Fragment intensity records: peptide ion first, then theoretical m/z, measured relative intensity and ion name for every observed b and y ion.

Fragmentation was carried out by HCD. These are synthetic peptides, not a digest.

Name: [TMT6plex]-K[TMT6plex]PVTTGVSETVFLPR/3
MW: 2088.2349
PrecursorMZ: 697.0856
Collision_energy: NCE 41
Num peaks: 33
175.119 36 y1
272.172 54 y2
294.218 61 b1^2+
342.744 18 b2^2+
385.256 20 y3
392.278 48 b3^2+
442.802 49 b4^2+
493.326 40 b5^2+
521.837 100 b6^2+
532.324 37 y4
571.371 63 b7^2+
587.428 71 b1
614.887 54 b8^2+
631.393 20 y5
679.408 62 b9^2+
684.481 4 b2
729.932 49 b10^2+
732.440 49 y6
779.466 9 b11^2+
783.549 9 b3
853.000 3 b12^2+
861.483 15 y7
884.597 6 b4
948.515 55 y8
985.645 3 b5
1042.666 8 b6
1047.583 9 y9
1104.605 24 y10
1141.734 4 b7
1205.652 16 y11
1306.700 14 y12
1405.769 3 y13
1502.821 25 y14

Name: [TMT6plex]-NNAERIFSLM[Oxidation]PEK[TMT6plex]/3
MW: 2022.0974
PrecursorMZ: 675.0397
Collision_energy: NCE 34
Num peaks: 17
301.689 32 y3^2+
344.213 8 b1
375.207 5 y4^2+
376.276 46 y1
407.722 22 b5^2+
458.256 5 b2
464.264 5 b6^2+
505.318 11 y2
529.293 11 b3
537.798 11 b7^2+
581.314 16 b8^2+
602.371 100 y3
637.856 30 b9^2+
658.336 16 b4
711.374 16 b10^2+
749.406 5 y4
824.422 5 b12^2+

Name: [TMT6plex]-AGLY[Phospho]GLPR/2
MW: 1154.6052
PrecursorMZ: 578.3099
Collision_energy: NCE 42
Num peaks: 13
175.119 64 y1
272.172 100 y2
301.207 39 b1
358.229 31 b2
385.256 7 y3
442.277 11 y4
471.313 44 b3
685.307 8 y5
714.343 27 b4
771.364 70 b5
798.391 6 y6
855.412 28 y7
884.448 29 b6

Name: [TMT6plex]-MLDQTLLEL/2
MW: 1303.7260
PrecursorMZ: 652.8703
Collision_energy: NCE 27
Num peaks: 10
132.102 4 y1
261.145 18 y2
374.229 11 y3
474.295 2 b2
589.322 5 b3
717.380 11 b4
818.428 62 b5
931.512 100 b6
1044.596 48 b7
1173.639 7 b8

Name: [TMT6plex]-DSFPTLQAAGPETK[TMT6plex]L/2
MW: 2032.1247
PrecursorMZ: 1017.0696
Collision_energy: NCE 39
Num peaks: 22
345.197 68 b1
432.229 100 b2
489.360 25 y2
579.298 86 b3
590.407 31 y3
676.350 10 b4
719.450 3 y4
777.398 32 b5
816.503 29 y5
873.524 50 y6
890.482 19 b6
944.561 25 y7
951.522 2 b14^2+
1015.599 23 y8
1018.541 24 b7
1089.578 13 b8
1143.657 10 y9
1160.615 9 b9
1217.636 3 b10
1256.741 3 y10
1357.789 2 y11
1454.842 10 y12

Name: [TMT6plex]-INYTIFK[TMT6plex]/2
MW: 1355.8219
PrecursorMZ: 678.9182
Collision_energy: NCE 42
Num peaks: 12
343.254 67 b1
376.276 100 y1
457.297 67 b2
523.344 67 y2
620.361 35 b3
636.428 31 y3
721.408 56 b4
737.476 25 y4
834.492 20 b5
900.539 11 y5
981.561 7 b6
1014.582 16 y6

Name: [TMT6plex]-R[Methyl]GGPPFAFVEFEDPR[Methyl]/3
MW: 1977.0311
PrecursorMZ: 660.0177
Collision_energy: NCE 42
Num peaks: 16
189.135 22 y1
257.669 4 b3^2+
286.187 100 y2
306.195 15 b4^2+
354.721 9 b5^2+
400.287 1 b1
428.256 19 b6^2+
463.774 25 b7^2+
514.330 2 b3
537.308 12 b8^2+
586.843 3 b9^2+
651.364 3 b10^2+
806.368 1 y6
855.504 2 b6
926.541 6 b7
1073.609 2 b8

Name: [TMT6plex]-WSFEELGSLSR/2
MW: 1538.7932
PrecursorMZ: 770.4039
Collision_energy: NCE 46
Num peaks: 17
175.119 100 y1
262.151 21 y2
375.235 9 y3
416.250 45 b1
462.267 8 y4
503.282 53 b2
519.289 14 y5
632.373 36 y6
650.350 36 b3
761.415 18 y7
779.393 68 b4
890.458 11 y8
908.435 67 b5
1021.519 7 b6
1037.526 8 y9
1078.541 10 b7
1124.558 17 y10

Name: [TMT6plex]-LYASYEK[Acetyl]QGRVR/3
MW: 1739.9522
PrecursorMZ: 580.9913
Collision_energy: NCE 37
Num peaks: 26
175.119 100 y1
215.648 2 y3^2+
244.159 6 y4^2+
274.187 21 y2
308.188 9 y5^2+
343.254 54 b1
393.241 90 y6^2+
430.288 2 y3
457.762 8 y7^2+
487.310 16 y4
506.318 48 b2
539.294 11 y8^2+
577.355 68 b3
582.810 16 y9^2+
615.369 14 y5
618.328 26 y10^2+
664.387 98 b4
699.860 66 y11^2+
734.393 49 b10^2+
783.927 21 b11^2+
827.450 30 b5
914.517 4 y7
956.493 38 b6
1126.598 5 b7
1164.612 4 y9
1235.649 2 y10

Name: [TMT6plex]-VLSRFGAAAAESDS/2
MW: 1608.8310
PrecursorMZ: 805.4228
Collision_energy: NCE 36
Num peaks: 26
106.050 4 y1
221.077 12 y2
308.109 6 y3
329.239 31 b1
437.151 2 y4
442.323 12 b2
480.795 6 b7^2+
508.189 1 y5
516.314 15 b8^2+
529.355 4 b3
551.832 28 b9^2+
579.226 1 y6
587.351 29 b10^2+
651.872 69 b11^2+
685.456 3 b4
695.388 19 b12^2+
752.901 100 b13^2+
889.546 1 b6
960.583 2 b7
1031.620 3 b8
1081.491 2 y11
1102.657 5 b9
1168.523 5 y12
1173.694 4 b10
1281.607 11 y13
1302.737 4 b11